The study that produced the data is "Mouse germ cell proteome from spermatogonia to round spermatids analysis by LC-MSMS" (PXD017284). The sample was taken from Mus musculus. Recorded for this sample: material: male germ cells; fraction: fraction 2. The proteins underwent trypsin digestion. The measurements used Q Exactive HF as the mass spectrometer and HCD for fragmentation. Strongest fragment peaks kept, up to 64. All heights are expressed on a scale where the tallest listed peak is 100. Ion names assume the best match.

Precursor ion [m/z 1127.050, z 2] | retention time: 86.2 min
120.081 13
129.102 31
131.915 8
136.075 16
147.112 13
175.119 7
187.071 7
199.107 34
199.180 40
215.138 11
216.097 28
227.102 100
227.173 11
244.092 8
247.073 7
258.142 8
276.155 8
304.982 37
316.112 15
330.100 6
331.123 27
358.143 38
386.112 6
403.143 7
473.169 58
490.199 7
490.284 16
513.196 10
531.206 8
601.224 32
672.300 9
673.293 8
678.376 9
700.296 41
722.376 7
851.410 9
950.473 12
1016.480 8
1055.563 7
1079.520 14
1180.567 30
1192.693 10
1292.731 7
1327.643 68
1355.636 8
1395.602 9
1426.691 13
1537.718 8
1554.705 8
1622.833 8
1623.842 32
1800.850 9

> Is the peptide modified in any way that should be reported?
None to report.

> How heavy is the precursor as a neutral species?
Evaluating 2 × (m/z − 1.00728) gives 2252.085 Da.

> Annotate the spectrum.
y1 147.11
y2 276.16
y4 490.28
y6 722.38
y7 851.41
y8 950.47
y9 1079.52
y10 1180.57
y11 1327.64
y12 1426.69
y15 1800.85
b2 227.17
y1-H2O 129.10
y2-H2O 258.14
y13-NH3 1537.72
a2 199.18
internal-PEM 358.14
internal-PEMD 473.17
internal-PEMDQ 601.22
internal-PEMDQV 700.30
imm(F) 120.08

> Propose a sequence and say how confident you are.
1. LIPEMDQVFTEVEMTTLEK (99%)

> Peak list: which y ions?
y1, y2, y4, y6, y7, y8, y9, y10, y11, y12 and y15.

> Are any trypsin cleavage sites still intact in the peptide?
Zero.

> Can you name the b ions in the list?
b2.

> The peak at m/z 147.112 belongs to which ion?
What appears at m/z 147.112 is y1, namely the last residue (K), charge 1+.